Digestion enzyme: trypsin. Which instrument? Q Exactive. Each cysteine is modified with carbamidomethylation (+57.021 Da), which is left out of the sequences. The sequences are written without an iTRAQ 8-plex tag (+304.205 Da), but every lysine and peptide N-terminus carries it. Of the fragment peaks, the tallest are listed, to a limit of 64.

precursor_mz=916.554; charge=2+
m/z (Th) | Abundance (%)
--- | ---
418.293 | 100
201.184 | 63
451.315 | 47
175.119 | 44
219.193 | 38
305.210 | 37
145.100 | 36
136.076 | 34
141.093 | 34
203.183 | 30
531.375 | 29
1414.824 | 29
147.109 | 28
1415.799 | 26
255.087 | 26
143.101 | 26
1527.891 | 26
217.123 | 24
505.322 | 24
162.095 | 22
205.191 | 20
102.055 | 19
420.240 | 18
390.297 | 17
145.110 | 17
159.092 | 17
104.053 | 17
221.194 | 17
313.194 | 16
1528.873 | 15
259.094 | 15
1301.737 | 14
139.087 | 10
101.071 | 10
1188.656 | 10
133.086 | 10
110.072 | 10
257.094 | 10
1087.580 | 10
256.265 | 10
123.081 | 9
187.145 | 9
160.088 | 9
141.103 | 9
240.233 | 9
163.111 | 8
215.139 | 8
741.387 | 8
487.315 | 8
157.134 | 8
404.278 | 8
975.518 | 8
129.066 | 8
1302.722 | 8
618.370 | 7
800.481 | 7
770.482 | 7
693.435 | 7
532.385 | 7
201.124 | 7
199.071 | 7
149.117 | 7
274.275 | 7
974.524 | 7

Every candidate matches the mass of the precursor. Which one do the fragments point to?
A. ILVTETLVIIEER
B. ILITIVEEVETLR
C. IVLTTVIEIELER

B, sequence ILITIVEEVETLR. The counts of b and y ions that match are 5 for A, 8 for B and 3 for C.

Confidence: 0.99
Peak assignments:
102.055,imm(E)
175.119,y1+
390.297,a1+
418.293,b1+
531.375,b2+
974.524,y8+
1087.580,y9+
1188.656,y10+
1301.737,y11+
1414.824,y12+